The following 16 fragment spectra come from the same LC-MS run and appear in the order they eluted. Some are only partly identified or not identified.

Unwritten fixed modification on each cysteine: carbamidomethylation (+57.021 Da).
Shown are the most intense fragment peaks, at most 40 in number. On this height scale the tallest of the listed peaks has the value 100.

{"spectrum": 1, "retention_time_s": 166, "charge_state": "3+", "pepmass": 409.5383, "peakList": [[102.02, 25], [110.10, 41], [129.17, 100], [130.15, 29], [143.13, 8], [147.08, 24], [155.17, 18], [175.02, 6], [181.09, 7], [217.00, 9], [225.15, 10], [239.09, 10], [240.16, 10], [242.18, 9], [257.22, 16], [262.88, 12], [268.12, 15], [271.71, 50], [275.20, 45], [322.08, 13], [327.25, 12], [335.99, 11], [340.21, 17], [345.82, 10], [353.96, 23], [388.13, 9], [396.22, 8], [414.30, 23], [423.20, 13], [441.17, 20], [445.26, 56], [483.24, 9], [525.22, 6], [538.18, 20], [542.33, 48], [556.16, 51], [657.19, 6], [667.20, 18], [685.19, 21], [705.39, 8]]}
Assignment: DSHTDEPGIKK (confident)
Mods: none | Monoisotopic mass: 1225.5939 Da | Precursor mass error: -0.7 ppm | Bonds covered: 7 of 10 | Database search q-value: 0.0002 | Precursor neutral mass: 1225.593 Da
Identified fragments: 110.10 imm. H, 129.17 y1-H2O, 147.08 y1, 175.02 a2, 271.71 y5 2+, 275.20 y2, 322.08 b3-H2O, 340.21 b3, 388.13 y3, 423.20 b4-H2O, 441.17 b4, 445.26 y4, 525.22 y5-NH3, 538.18 b5-H2O, 542.33 y5, 556.16 b5 or y10 2+, 657.19 a6, 667.20 b6-H2O, 685.19 b6

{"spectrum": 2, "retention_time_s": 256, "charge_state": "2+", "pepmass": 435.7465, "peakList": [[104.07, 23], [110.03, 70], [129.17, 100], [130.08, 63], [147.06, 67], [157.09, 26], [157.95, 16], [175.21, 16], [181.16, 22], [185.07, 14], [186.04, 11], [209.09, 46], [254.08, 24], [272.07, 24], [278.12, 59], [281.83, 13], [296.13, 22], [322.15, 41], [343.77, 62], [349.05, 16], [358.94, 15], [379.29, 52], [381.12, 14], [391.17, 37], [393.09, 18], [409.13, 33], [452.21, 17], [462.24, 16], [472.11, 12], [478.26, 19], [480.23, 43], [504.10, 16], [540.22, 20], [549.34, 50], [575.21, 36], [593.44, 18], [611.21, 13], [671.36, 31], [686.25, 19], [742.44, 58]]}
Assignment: LAHASIMK (confident)
Mods: none | Monoisotopic mass: 869.4793 Da | Precursor mass error: -1.0 ppm | Bonds covered: 7 of 7 | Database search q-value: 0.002 | Precursor neutral mass: 869.478 Da
Identified fragments: 104.07 imm. M, 110.03 imm. H, 129.17 y1-H2O, 147.06 y1, 157.09 a2, 185.07 b2, 278.12 y2, 322.15 b3, 343.77 y6 2+, 379.29 y7 2+, 391.17 y3, 393.09 b4, 452.21 a5, 462.24 b5-H2O, 478.26 y4, 480.23 b5, 549.34 y5, 593.44 b6, 686.25 y6

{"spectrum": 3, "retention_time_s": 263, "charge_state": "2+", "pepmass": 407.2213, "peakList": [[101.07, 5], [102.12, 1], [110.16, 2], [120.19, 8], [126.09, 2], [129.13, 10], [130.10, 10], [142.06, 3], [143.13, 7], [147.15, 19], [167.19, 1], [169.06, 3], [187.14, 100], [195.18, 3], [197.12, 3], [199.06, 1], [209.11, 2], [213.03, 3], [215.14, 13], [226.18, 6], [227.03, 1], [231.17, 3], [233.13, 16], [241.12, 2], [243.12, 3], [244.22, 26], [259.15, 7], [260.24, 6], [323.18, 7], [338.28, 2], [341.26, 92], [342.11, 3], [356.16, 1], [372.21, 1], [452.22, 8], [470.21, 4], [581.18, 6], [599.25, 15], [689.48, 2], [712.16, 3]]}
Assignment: ETEIPPK (probable)
Mods: none | Monoisotopic mass: 812.4280 Da | Precursor mass error: +0.1 ppm | Bonds covered: 4 of 6 | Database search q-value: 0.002 | Precursor neutral mass: 812.428 Da
Identified fragments: 129.13 y1-H2O, 130.10 y1-NH3, 147.15 y1, 213.03 b2-H2O, 226.18 y2-H2O, 231.17 b2, 244.22 y2, 323.18 y3-H2O, 341.26 y3

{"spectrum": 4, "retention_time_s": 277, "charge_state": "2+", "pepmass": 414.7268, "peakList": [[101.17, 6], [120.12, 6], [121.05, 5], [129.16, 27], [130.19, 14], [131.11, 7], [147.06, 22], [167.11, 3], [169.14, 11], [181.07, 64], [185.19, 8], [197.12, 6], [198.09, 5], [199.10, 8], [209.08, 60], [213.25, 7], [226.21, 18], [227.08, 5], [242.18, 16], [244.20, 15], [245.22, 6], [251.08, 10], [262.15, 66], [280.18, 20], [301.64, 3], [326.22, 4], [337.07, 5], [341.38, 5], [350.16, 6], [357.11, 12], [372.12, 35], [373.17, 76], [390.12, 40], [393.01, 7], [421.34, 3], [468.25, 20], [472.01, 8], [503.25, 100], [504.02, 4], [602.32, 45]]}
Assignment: EPVLQDK (confident)
Mods: none | Monoisotopic mass: 827.4389 Da | Precursor mass error: +0.2 ppm | Bonds covered: 6 of 6 | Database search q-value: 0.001 | Precursor neutral mass: 827.439 Da
Identified fragments: 129.16 y1-H2O, 147.06 y1, 199.10 a2, 209.08 b2-H2O, 227.08 b2, 244.20 y2-H2O, 262.15 y2, 301.64 y5 2+, 326.22 b3, 350.16 y6 2+, 372.12 y3-H2O, 373.17 y3-NH3, 390.12 y3, 421.34 b4-H2O, 503.25 y4, 602.32 y5

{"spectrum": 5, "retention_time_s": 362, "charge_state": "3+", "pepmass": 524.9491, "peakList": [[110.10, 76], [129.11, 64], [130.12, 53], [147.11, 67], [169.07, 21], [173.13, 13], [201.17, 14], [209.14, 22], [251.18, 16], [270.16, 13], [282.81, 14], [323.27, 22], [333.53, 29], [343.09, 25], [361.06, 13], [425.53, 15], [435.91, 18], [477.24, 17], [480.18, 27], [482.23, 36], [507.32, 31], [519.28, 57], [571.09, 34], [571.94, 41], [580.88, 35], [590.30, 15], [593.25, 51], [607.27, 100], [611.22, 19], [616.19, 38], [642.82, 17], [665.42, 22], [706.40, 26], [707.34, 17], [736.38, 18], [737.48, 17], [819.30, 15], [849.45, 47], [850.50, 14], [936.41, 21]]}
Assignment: ECAHLLLAHNAPVK (confident)
Mods: only the fixed ones | Monoisotopic mass: 1571.8242 Da | Precursor mass error: +0.8 ppm | Bonds covered: 8 of 13 | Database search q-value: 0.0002 | Precursor neutral mass: 1571.825 Da
Identified fragments: 110.10 imm. H, 129.11 y1-H2O, 147.11 y1, 343.09 b3-H2O or y3, 361.06 b3, 425.53 y8 2+, 480.18 b4-H2O, 482.23 y9 2+ or y13 3+, 519.28 prec-H2O 3+, 593.25 b5-H2O, 611.22 b5, 616.19 b11 2+, 642.82 y12 2+, 665.42 y6, 736.38 y7, 849.45 y8, 850.50 y8 13C

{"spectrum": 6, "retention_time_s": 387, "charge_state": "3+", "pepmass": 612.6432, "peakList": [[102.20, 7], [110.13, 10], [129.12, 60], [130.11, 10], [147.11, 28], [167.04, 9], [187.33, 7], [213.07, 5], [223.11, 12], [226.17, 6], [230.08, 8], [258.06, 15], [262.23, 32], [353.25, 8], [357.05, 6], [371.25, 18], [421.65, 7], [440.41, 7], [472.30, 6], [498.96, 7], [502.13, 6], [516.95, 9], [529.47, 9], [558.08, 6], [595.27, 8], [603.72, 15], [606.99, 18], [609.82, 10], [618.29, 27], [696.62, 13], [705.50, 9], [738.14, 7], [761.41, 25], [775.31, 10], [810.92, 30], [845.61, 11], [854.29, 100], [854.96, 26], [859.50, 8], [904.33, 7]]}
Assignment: KSVEGRPMFVSPCVDK (confident)
Mods: only the fixed ones | Monoisotopic mass: 1834.9070 Da | Precursor mass error: +0.4 ppm | Bonds covered: 9 of 15 | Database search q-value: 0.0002 | Precursor neutral mass: 1834.908 Da
Identified fragments: 129.12 y1-H2O, 147.11 y1, 223.11 b4 2+, 262.23 y2, 353.25 y6 2+, 516.95 b9 2+, 606.99 prec-H2O 3+, 609.82 b11 2+, 618.29 y5, 705.50 y6, 761.41 y13 2+, 810.92 y14 2+, 845.61 b15 2+ or y15-H2O 2+, 854.29 y15 2+

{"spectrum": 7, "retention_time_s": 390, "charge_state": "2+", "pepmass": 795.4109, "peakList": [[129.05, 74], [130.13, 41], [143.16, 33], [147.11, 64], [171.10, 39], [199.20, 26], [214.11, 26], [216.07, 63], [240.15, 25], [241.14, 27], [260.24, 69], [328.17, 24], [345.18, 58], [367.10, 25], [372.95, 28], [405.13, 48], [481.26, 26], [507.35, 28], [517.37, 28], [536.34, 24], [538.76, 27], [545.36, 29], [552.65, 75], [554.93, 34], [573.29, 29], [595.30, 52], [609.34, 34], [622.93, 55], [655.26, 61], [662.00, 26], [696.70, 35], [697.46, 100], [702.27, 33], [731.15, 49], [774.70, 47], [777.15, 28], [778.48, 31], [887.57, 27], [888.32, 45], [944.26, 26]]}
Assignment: no reliable match
Precursor neutral mass: 1588.807 Da

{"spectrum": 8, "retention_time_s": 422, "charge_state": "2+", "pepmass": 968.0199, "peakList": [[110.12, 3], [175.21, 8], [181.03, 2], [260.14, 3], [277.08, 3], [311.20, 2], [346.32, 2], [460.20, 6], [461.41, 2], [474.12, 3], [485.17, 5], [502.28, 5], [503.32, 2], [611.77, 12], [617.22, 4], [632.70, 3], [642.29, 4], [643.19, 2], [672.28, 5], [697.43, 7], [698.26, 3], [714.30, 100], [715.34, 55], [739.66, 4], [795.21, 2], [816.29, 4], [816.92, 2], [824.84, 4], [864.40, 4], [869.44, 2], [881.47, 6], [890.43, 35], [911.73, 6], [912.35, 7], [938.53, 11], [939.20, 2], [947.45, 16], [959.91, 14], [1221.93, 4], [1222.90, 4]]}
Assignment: [Gln->pyro-Glu]-QPHRPDPGRPVGLEQLR (confident)
Mods: cyclisation to pyroglutamate on the N-terminus | Monoisotopic mass: 1934.0235 Da | Precursor mass error: +0.9 ppm | Bonds covered: 5 of 16 | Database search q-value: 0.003 | Precursor neutral mass: 1934.025 Da
Identified fragments: 110.12 imm. H, 175.21 y1, 181.03 a2, 346.32 b3, 485.17 b4-NH3, 502.28 b4, 611.77 y11 2+, 714.30 b6, 911.73 y8, 959.91 prec-NH3 2+, 1221.93 y11

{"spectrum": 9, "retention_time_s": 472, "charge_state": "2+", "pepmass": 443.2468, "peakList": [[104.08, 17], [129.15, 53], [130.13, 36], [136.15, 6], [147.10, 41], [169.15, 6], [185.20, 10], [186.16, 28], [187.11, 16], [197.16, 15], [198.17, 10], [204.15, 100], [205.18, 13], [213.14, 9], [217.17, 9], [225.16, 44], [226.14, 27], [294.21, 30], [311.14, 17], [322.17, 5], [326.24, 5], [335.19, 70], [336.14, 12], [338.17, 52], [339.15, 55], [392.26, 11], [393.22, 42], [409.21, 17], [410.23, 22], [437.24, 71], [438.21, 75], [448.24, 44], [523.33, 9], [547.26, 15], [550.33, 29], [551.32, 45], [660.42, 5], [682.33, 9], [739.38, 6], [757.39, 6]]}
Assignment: [Gln->pyro-Glu]-QNLVIMGK (confident)
Mods: cyclisation to pyroglutamate on the N-terminus | Monoisotopic mass: 884.4790 Da | Precursor mass error: +0.1 ppm | Bonds covered: 6 of 7 | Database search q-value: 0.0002 | Precursor neutral mass: 884.479 Da
Identified fragments: 104.08 imm. M, 129.15 y1-H2O, 147.10 y1, 186.16 y2-H2O, 204.15 y2, 311.14 a3, 322.17 b3-NH3, 335.19 y3, 339.15 b3, 410.23 a4, 438.21 b4, 448.24 y4, 523.33 a5, 547.26 y5, 551.32 b5, 660.42 y6, 682.33 b6, 739.38 b7, 757.39 y7-NH3

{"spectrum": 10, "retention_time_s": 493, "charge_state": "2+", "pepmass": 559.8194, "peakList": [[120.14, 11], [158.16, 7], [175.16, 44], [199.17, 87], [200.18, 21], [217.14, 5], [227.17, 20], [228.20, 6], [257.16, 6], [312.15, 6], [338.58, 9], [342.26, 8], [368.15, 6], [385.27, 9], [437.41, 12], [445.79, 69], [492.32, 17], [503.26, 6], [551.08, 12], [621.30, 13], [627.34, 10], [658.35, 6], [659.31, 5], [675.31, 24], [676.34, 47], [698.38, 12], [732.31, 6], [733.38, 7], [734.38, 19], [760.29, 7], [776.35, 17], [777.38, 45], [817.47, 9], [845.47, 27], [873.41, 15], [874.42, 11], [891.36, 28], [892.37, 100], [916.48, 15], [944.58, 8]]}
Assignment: IDRLEAFVR (confident)
Mods: none | Monoisotopic mass: 1117.6244 Da | Precursor mass error: -0.1 ppm | Bonds covered: 8 of 8 | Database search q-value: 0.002 | Precursor neutral mass: 1117.624 Da
Identified fragments: 120.14 imm. F, 158.16 y1-NH3, 175.16 y1, 257.16 y2-NH3, 368.15 b3-NH3, 385.27 b3, 445.79 y7 2+, 492.32 y4, 503.26 y8 2+, 551.08 prec-H2O 2+, 621.30 y5, 627.34 b5, 698.38 b6, 734.38 y6, 817.47 a7, 845.47 b7, 873.41 y7-NH3, 916.48 a8, 944.58 b8

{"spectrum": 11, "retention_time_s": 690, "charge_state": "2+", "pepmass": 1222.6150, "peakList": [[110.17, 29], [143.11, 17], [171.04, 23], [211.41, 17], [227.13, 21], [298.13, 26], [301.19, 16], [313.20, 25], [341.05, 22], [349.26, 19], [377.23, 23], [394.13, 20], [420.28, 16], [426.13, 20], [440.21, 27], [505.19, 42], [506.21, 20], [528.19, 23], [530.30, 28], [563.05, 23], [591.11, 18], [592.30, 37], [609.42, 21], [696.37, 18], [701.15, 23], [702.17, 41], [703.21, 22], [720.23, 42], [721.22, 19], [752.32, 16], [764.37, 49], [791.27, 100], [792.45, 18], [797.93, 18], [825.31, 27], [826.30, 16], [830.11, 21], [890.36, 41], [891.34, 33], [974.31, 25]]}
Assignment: [Gln->pyro-Glu]-QQHQSQAVTVPPPGLESFPSQAK (probable)
Mods: cyclisation to pyroglutamate on the N-terminus | Monoisotopic mass: 2443.2132 Da | Precursor mass error: +0.9 ppm | Bonds covered: 8 of 22 | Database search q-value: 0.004 | Precursor neutral mass: 2443.215 Da
Identified fragments: 110.17 imm. H, 349.26 a3, 377.23 b3, 505.19 b4, 530.30 y5, 592.30 b5, 720.23 b6, 721.22 b6 13C, 764.37 y7, 791.27 b7, 792.45 b7 13C, 890.36 b8

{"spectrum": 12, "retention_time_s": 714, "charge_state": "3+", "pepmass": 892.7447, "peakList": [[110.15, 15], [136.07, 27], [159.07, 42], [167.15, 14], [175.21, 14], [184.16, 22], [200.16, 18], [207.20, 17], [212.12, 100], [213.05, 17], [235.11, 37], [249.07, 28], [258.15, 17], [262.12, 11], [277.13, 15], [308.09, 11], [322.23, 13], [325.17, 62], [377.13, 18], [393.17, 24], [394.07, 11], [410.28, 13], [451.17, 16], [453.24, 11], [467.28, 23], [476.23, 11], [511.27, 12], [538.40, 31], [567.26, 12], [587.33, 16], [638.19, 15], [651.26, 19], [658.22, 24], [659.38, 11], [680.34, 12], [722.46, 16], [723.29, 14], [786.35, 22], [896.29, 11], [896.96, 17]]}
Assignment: DAPNLICTPHAAWYSEQASIEM[Oxidation]R (probable)
Mods: oxidation on M22 | Monoisotopic mass: 2675.2108 Da | Precursor mass error: +0.5 ppm | Bonds covered: 7 of 22 | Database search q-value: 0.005 | Precursor neutral mass: 2675.212 Da
Identified fragments: 110.15 imm. H, 136.07 imm. Y, 159.07 imm. W, 175.21 y1, 322.23 y2, 451.17 y3, 511.27 b5, 651.26 y5, 722.46 y6, 896.29 y15 2+

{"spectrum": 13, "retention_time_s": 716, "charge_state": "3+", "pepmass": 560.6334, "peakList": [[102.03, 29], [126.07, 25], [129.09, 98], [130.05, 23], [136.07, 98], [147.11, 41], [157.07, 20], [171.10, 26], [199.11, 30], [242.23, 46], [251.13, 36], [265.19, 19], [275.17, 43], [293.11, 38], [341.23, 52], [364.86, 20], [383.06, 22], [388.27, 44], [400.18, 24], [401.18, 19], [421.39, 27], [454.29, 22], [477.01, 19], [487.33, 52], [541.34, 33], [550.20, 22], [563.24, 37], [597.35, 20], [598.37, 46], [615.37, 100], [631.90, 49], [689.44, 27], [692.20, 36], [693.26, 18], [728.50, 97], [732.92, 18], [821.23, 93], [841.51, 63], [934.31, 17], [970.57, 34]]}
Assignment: QSSDYEELIQVLKK (confident)
Mods: none | Monoisotopic mass: 1678.8778 Da | Precursor mass error: +0.4 ppm | Bonds covered: 12 of 13 | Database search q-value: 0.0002 | Precursor neutral mass: 1678.878 Da
Identified fragments: 129.09 y1-H2O, 136.07 imm. Y, 147.11 y1, 199.11 b2-NH3, 275.17 y2, 364.86 y6 2+, 388.27 y3, 400.18 b4-H2O, 421.39 y7 2+, 477.01 b8 2+ or y8-H2O 2+, 487.33 y4, 550.20 y9 2+, 597.35 b10 2+ or y5-H2O, 598.37 y5-NH3, 615.37 y5, 631.90 y10 2+, 689.44 y11 2+, 692.20 b6-H2O, 693.26 b6-H2O 13C, 728.50 y6, 732.92 y12 2+, 841.51 y7, 934.31 b8-H2O, 970.57 y8

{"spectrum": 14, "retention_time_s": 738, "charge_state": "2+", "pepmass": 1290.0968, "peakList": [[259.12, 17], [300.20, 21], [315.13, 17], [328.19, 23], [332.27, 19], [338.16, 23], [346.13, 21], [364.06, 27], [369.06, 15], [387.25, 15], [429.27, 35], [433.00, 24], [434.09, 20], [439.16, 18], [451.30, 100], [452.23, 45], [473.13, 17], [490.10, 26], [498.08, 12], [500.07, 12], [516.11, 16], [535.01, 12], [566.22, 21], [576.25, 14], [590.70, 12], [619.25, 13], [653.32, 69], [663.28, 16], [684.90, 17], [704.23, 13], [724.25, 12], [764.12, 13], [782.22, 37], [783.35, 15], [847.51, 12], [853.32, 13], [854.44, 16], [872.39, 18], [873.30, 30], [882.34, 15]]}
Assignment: AVSEMSTEIGTM[Oxidation]ISVSSAEYGTNAK (likely); or AVSEM[Oxidation]STEIGTMISVSSAEYGTNAK (unlikely)
Positional isomers that this scan does not fully resolve.
Precursor neutral mass: 2578.179 Da
Identified fragments (best match): 315.13 y3-NH3, 332.27 y3, 369.06 b4-H2O, 387.25 b4, 433.00 y4, 473.13 y5-NH3, 490.10 y5, 500.07 b5-H2O, 653.32 y6, 782.22 y7, 783.35 y7 13C, 853.32 y8

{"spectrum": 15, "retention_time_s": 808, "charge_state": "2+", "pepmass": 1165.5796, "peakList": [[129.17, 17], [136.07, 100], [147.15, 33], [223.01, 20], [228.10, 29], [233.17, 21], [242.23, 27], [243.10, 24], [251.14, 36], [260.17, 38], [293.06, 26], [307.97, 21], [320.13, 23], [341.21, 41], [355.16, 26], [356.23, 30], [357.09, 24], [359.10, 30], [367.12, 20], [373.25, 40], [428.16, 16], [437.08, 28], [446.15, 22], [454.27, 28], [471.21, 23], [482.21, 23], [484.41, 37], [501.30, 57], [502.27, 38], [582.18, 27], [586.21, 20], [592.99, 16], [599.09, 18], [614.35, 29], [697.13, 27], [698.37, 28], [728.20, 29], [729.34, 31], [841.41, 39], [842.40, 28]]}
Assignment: YSSSGYSSAEINQDLNIQLLK (probable)
Mods: none | Monoisotopic mass: 2329.1438 Da | Precursor mass error: +0.4 ppm | Bonds covered: 9 of 20 | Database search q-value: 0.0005 | Precursor neutral mass: 2329.145 Da
Identified fragments: 129.17 y1-H2O, 147.15 y1, 223.01 a2, 233.17 b2-H2O, 242.23 y2-H2O, 251.14 b2, 260.17 y2, 320.13 b3-H2O, 355.16 y3-H2O, 373.25 y3, 454.27 a5, 482.21 b5, 501.30 y4, 614.35 y5, 728.20 y6, 841.41 y7

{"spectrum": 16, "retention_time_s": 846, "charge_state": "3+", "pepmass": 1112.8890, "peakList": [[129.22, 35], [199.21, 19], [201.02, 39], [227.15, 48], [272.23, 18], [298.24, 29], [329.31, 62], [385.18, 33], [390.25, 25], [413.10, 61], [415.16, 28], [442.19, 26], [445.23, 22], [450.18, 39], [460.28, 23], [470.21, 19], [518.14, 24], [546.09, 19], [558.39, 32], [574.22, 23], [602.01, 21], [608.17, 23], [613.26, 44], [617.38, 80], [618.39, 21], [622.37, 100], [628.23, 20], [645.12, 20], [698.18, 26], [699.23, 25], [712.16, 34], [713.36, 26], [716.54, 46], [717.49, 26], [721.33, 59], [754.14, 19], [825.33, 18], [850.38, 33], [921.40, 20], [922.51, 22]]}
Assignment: VKEFLVSGSNVEAAMSLQLPEADAEVTASESK (probable)
Mods: none | Monoisotopic mass: 3335.6443 Da | Precursor mass error: +0.3 ppm | Bonds covered: 7 of 31 | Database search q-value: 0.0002 | Precursor neutral mass: 3335.645 Da
Identified fragments: 329.31 a3, 450.18 y4, 617.38 b5, 618.39 b5 13C, 622.37 y6, 716.54 b14 2+ or b6, 721.33 y7, 825.33 b16 2+, 850.38 y8, 921.40 y9

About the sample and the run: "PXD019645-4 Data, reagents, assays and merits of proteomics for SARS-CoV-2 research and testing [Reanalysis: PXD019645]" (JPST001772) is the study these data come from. Cell lysates digested, fractionated, analysed by LC-MS/MS on an Orbitrap Fusion Lumos. Enzyme used for proteolysis: trypsin. Instrument | Orbitrap Fusion Lumos. The fragment scans are low resolution (about ±0.5 m/z).